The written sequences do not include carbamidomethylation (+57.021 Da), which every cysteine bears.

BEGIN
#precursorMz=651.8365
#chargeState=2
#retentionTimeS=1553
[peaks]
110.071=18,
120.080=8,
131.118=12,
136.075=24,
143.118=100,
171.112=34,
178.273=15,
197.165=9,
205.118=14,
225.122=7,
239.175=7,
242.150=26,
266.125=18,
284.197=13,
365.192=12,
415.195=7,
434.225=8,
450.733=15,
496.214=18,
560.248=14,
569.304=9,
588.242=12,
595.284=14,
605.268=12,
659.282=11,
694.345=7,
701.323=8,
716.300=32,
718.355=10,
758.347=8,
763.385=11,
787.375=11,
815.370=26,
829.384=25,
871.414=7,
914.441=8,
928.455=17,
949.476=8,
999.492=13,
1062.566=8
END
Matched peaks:
ion	m/z
imm H	110.071
imm Y	136.075
a2+	143.118
b2+	171.112
y2+	205.118
b3+	284.197
int HQV	365.192
int TEHQ	496.214
y5+	569.304
b9+	999.492
Candidate peptides:
1) GILGYTEHQVVS: almost certain
Elemental formula: C58H91N15O19 | Theoretical neutral mass: 1301.6616 Da | Precursor mass error: -2.4 ppm | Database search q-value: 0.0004 | Protein match: Glyceraldehyde-3-phosphate dehydrogenase (GAPDH, P04406) | Species: Homo sapiens | Cleavage: one end was not made by the enzyme | Stretches of unproven order: G1-I2, G4-E7, H8-Q9, V11-S12

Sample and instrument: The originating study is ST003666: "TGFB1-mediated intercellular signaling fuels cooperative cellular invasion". Sample from Homo sapiens. The study asks how leader and follower cell subpopulations, isolated from a collectively invading cancer cell population by image-guided selection (SaGA), communicate during cooperative invasion. Conditioned media from the two subpopulations were compared by label-free proteomics to define differences in their secreted proteins. The sample: material: conditioned medium; strain: leader subpopulation. Peptides were generated by digestion with trypsin. Spectra were recorded on Thermo Orbitrap Fusion Lumos Tribrid using HCD fragmentation.